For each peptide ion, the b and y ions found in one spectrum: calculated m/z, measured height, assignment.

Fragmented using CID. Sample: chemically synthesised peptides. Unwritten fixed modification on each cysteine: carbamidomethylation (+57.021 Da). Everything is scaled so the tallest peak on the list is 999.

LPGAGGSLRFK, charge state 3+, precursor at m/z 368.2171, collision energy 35
211.144 40 b2
382.724 30 y7^2
418.243 10 y8^2
446.754 569 y9^2
495.280 999 y10^2

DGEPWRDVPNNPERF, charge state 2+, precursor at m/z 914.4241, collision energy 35
322.187 10 y2
548.283 10 y4
741.331 50 b6
763.879 100 y12^2
831.885 40 b14^2
856.911 999 y14^2
873.421 60 y7
955.427 30 b8
972.490 130 y8
1087.517 20 y9
1166.522 10 b10
1280.565 20 b11
1506.661 10 b13

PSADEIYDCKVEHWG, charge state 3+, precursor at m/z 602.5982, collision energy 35
185.092 33 b2
256.129 22 b3
262.119 122 y2
371.156 144 b4
378.195 22 y6^2
399.178 100 y3
458.211 611 y7^2
500.199 122 b5
515.724 133 y8^2
528.220 178 y4
613.283 122 b6
627.289 144 y5
639.787 22 b11^2
653.798 100 y10^2
704.308 55 b12^2
718.319 155 y11^2
755.383 67 y6
772.838 999 b13^2
776.346 278 b7
811.351 733 y13^2
854.867 843 y14^2
865.878 11 b14^2
891.373 266 b8
915.414 78 y7
1030.441 78 y8
1051.404 11 b9
1193.504 44 y9

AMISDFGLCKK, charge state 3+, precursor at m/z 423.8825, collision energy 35
203.085 70 b2
316.169 10 b3
376.710 40 y6^2
477.739 80 y8^2
534.281 999 y9^2
599.802 60 y10^2

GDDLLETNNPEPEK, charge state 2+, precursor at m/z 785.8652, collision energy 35
276.155 20 y2
288.083 50 b3
373.208 649 y3
401.167 120 b4
464.722 10 y8^2
502.251 40 y4
514.251 260 b5
529.243 30 y9^2
585.786 70 y10^2
599.304 699 y5
642.328 70 y11^2
643.293 340 b6
699.841 210 y12^2
713.346 370 y6
744.341 330 b7
757.354 90 y13^2
827.389 350 y7
858.384 100 b8
928.437 719 y8
972.427 300 b9
1057.480 999 y9
1069.480 30 b10
1170.564 490 y10
1198.522 539 b11
1283.648 20 y11
1295.575 20 b12
1424.618 150 b13

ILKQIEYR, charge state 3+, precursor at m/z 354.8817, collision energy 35
175.119 20 y1
227.175 100 b2
242.168 20 b4^2
290.658 10 y4^2
298.710 20 b5^2
338.182 140 y2
363.231 20 b6^2
418.735 999 y6^2
444.763 10 b7^2
467.225 140 y3
475.277 649 y7^2
483.329 20 b4
580.309 20 y4
708.367 40 y5

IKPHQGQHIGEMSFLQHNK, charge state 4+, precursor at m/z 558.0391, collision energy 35
242.186 20 b2
520.293 10 b9^2
526.273 10 y4
595.785 20 y10^2
630.972 30 y16^3
652.327 20 y11^2
663.323 999 y17^3
722.362 10 b13^2
795.896 30 b14^2
813.396 20 y14^2
877.426 20 y15^2